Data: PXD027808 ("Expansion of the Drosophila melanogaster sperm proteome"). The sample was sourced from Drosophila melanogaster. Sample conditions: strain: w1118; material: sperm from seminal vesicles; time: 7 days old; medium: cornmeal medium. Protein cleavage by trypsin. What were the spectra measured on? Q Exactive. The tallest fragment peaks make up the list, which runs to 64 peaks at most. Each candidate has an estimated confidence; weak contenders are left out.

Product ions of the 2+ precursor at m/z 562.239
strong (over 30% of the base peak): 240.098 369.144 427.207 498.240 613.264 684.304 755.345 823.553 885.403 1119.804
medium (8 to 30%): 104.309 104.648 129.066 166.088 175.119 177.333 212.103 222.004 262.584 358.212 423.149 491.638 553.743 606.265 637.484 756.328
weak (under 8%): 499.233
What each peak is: 175.119 -> y1; 212.103 -> a2; 240.098 -> b2; 369.144 -> b3; 423.149 -> b4-17; 427.207 -> y3; 498.240 -> y4; 613.264 -> y5; 684.304 -> y6; 755.345 -> y7
Suggested sequence: [Gln->pyro-Glu]-QQEAADAHDR (99%)
PTMs: cyclisation to pyroglutamate on the N-terminus | Formula: C44H66N16O19 | Explained intensity: 57% | Cleavages seen: 7 of 9 | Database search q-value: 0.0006 | Protein match: AT05261p (CG31652, Q58CJ1) | Protein's organism: Drosophila melanogaster | Measured neutral mass: 1122.463 Da